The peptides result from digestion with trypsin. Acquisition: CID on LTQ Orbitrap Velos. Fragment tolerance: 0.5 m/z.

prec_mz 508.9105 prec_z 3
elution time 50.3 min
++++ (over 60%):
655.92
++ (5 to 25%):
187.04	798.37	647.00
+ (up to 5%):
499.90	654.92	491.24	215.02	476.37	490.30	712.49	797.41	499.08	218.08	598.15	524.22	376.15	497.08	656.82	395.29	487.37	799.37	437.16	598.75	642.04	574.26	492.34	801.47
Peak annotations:
a2+	187.04
b2+	215.02
y8++	476.37
y4+	524.22
y10++	598.15
y11++	655.92
y12++	712.49
b7-H2O+	797.41
b7-NH3+	798.37
b7-NH3+ iso1	799.37
Proposed peptides:
1) TIDDELKDASFDR (99%)
Calculated monoisotopic mass: 1523.7104 Da
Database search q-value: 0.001
Precursor neutral mass: 1523.710 Da